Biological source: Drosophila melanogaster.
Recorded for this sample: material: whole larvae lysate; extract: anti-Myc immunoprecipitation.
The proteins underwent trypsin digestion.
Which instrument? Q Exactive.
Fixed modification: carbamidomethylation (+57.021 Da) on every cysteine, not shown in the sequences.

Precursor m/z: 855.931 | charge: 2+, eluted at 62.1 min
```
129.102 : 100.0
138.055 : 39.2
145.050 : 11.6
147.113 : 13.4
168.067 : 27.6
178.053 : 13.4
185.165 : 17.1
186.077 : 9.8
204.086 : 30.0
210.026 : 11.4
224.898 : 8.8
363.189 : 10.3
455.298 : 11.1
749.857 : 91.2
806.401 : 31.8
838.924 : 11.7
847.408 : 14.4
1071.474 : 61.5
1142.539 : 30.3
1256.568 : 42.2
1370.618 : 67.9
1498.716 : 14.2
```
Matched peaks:
* 147.113 = y1
* 363.189 = y3
* 1071.474 = y9
* 1142.539 = y10
* 1256.568 = y11
* 1370.618 = y12
* 1498.716 = y13
* 749.857 = y13²⁺
* 806.401 = y14²⁺
* 455.298 = b4
* 129.102 = y1-H2O
* 185.165 = a2
Likeliest peptide: VIKNNASTEYDLTDK - 0.99
Modified residues: none | Theoretical neutral mass: 1709.8472 Da | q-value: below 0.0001 | Order taken from the database: S7-L12, T13-D14